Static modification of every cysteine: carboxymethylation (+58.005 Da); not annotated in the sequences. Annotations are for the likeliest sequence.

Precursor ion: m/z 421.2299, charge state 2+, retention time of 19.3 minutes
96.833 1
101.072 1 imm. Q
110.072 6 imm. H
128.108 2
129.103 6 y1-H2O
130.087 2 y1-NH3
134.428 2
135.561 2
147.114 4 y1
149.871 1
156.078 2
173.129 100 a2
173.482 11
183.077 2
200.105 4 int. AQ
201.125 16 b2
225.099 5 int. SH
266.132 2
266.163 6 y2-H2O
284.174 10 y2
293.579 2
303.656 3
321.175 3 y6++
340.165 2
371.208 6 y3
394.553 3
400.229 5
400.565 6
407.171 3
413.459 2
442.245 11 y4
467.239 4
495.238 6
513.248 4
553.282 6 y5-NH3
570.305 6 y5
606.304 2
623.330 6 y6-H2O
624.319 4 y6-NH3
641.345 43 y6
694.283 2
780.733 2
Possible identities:
1) SIAQASHK (0.99)
Modified residues: none | Molecular formula: C35H60N12O12 | Bonds covered: 6 of 7 | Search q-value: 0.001 | Precursor neutral mass: 840.445 Da | Order not shown by the fragments: S1-I2

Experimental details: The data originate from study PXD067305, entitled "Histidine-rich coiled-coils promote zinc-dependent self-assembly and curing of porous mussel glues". Species of origin: Mytilus edulis. The proteins underwent trypsin digestion. Measured on Orbitrap Fusion.